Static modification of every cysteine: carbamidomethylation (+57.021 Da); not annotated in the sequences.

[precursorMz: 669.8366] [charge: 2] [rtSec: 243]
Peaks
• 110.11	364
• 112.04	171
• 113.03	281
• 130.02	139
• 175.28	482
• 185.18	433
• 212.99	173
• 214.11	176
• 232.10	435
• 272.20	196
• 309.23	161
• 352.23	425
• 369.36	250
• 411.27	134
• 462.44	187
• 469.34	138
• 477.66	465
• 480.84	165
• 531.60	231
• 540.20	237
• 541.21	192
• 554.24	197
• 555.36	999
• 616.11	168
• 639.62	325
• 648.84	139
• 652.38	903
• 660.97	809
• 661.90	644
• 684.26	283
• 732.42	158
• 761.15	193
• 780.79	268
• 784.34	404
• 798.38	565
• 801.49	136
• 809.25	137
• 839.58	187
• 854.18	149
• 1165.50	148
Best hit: LVGDRNEWHGR
Probability correct: 99%
Next best: n/a
PTMs: none | Theoretical neutral mass: 1337.6589 Da | Mass error: -0.2 ppm | Intensity explained: 49% | Bond coverage: 8 of 10 | Observed mass: 1337.659 Da | Order not fixed by the main ion series: L1-V2, G3-D4
Fragment assignments:
555.36	y4
660.97	parent-H2O++
798.38	y6
175.28	y1
477.66	y7++
232.10	y2
185.18	a2
784.34	b7
110.11	Imm-H
684.26	y5
369.36	y3
554.24	b9++
214.11	y2-H2O
212.99	b2

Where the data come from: Enzymatic digestion was performed using trypsin. The peptides were measured on Orbitrap Fusion Lumos. Expect fragment mass errors of up to 0.5 m/z.